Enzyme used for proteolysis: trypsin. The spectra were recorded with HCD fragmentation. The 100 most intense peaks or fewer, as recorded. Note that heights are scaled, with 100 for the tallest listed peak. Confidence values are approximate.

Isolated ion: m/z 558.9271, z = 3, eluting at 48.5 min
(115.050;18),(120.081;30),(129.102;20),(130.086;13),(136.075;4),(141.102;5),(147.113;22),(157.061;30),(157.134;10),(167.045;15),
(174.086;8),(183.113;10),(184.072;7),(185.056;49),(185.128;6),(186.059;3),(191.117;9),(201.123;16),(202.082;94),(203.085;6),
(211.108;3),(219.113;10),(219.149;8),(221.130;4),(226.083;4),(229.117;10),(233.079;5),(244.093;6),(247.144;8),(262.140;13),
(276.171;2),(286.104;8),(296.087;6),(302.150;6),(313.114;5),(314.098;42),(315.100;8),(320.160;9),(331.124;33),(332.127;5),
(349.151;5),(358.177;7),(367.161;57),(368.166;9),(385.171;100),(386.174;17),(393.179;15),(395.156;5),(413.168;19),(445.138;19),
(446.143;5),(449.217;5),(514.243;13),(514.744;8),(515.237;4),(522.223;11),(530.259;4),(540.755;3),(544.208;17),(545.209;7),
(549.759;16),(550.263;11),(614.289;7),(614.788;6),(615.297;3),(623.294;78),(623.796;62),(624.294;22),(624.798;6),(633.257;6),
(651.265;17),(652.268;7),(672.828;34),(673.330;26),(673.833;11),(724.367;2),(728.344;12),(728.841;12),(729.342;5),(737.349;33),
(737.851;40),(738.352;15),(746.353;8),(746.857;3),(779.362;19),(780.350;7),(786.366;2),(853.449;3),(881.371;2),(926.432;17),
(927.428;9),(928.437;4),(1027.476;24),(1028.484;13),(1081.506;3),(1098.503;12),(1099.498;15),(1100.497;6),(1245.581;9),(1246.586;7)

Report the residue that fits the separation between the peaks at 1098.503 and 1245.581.
Spacing 147.078 -> phenylalanine (F), residue mass 147.068.

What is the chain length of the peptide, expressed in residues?
A total of 14 residues.

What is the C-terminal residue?
Lysine (K).

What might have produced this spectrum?
SNEVFATFKQ[Deamidated]EMDK
Assignment confidence: 0.99

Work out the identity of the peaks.
120.081 Imm-F | 129.102 y(1)-H2O | 130.086 y(1)-NH3 | 147.113 y(1) | 174.086 a(2) | 184.072 b(2)-H2O | 185.056 b(2)-NH3 | 186.059 b(2)-NH3 isotope | 191.117 int(FA-CO) | 201.123 int(EV-CO) | 202.082 b(2) | 203.085 b(2) isotope | 211.108 int(EV-H2O) | 219.113 int(FA) | 219.149 int(VF-CO) | 226.083 int(NE-H2O) | 229.117 int(EV) | 244.093 int(NE) | 247.144 int(VF) | 262.140 y(2) | 276.171 int(FK) | 302.150 int(FAT-H2O) | 313.114 b(3)-H2O | 314.098 b(3)-NH3 | 315.100 b(3)-NH3 isotope | 320.160 int(FAT) | 331.124 b(3) | 332.127 b(3) isotope | 393.179 y(3) | 413.168 b(4)-NH3 | 514.243 y(8)++ | 514.744 y(8)++ isotope | 522.223 y(4) | 540.755 y(9)-H2O++ | 549.759 y(9)++ | 550.263 y(9)++ isotope | 614.289 y(10)-H2O++ | 614.788 y(10)-H2O++ isotope | 623.294 y(10)++ | 623.796 y(10)++ isotope | 624.294 y(10)++ 2nd isotope | 624.798 y(10)++ 3rd isotope | 633.257 y(5)-H2O | 651.265 y(5) | 652.268 y(5) isotope | 672.828 y(11)++ | 673.330 y(11)++ isotope | 673.833 y(11)++ 2nd isotope | 728.344 y(12)-H2O++ | 728.841 y(12)-NH3++ | 729.342 y(12)-NH3++ isotope | 737.349 y(12)++ | 737.851 y(12)++ isotope | 738.352 y(12)++ 2nd isotope | 779.362 y(6) | 926.432 y(7) | 927.428 y(7) isotope | 928.437 y(7) 2nd isotope | 1027.476 y(8) | 1028.484 y(8) isotope | 1098.503 y(9) | 1099.498 y(9) isotope | 1100.497 y(9) 2nd isotope | 1245.581 y(10) | 1246.586 y(10) isotope

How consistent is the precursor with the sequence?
-0.7 ppm, based on a calculated m/z of 558.9275.

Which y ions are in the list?
y1, y2, y3, y4, y5, y6, y7, y8, y9, y10, y11 and y12.

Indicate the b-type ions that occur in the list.
b2 and b3.

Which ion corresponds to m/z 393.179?
The signal at m/z 393.179 corresponds to y(3), namely the last 3 residues (MDK), charge 1+.